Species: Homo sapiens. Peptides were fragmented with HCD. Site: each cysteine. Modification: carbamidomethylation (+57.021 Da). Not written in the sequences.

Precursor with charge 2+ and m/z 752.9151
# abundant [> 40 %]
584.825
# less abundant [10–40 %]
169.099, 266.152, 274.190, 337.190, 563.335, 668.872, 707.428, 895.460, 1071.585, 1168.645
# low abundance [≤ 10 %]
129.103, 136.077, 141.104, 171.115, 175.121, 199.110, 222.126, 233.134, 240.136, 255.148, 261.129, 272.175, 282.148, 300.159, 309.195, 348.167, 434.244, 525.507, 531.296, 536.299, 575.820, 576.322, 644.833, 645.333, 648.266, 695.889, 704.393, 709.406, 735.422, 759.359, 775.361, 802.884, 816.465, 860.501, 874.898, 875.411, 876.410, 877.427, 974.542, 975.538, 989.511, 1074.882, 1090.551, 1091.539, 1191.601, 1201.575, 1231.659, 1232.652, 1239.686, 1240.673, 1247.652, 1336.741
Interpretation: PAPAPPGTVTQVDVR [99%]
PTMs: none
Calculated monoisotopic mass: 1503.8045 Da
Error: +7.4 ppm
Intensity explained: 68%
Backbone bonds with an ion: 9 of 14
Source protein: Epidermal growth factor receptor kinase substrate 8 (EPS8, Q12929)
Protein's organism: Homo sapiens
Measured neutral mass: 1503.816 Da
Stretches of unproven order: G7-T8, V9-D13
Fragment assignments: 175.121 (y1); 274.190 (y2); 816.465 (y7); 974.542 (y9); 1071.585 (y10); 536.299 (y10^2); 1168.645 (y11); 584.825 (y11^2); 1239.686 (y12); 1336.741 (y13); 668.872 (y13^2); 704.393 (y14^2); 169.099 (b2); 266.152 (b3); 337.190 (b4); 434.244 (b5); 531.296 (b6); 575.820 (y11-H2O^2); 141.104 (a2); 309.195 (a4); 240.136 (int(APA))